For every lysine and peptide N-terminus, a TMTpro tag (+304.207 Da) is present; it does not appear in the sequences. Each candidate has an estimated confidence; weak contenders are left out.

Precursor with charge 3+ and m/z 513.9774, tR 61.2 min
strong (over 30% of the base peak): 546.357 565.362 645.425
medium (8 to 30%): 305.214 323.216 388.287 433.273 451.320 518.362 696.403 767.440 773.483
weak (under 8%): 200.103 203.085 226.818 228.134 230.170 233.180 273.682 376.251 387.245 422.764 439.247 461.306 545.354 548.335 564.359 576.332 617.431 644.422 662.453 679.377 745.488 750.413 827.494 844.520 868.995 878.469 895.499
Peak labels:
* 200.103 = int(QA)
* 203.085 = int(AM)
* 228.134 = int(VQ)
* 305.214 = intact tag
* 376.251 = b1
* 433.273 = b2
* 451.320 = y1
* 518.362 = a3
* 546.357 = b3
* 548.335 = y2-NH3
* 565.362 = y2
* 617.431 = a4
* 645.425 = b4
* 679.377 = y3-NH3
* 696.403 = y3
* 745.488 = a5
* 750.413 = y4-NH3
* 767.440 = y4
* 773.483 = b5
* 827.494 = b6-NH3
* 844.520 = b6
* 878.469 = y5-NH3
* 895.499 = y5
Best hit: AGLVQAMNK
Confidence in the match: confident, 99%
PTMs: only the fixed ones | Error: +0.3 ppm | Bond coverage: 8 of 8 | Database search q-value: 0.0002 | Order not shown by the fragments: none

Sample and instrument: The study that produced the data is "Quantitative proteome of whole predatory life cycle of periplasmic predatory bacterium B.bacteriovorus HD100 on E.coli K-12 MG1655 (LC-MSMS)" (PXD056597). The sample was taken from Bdellovibrio bacteriovorus HD100. Conditions of this sample: strain: HD100 and K-12 MG1655; material: cell pellet; genotype: wild type; medium: Ca/HEPES buffer. Enzyme used for proteolysis: trypsin. These spectra were measured on Orbitrap Fusion Lumos.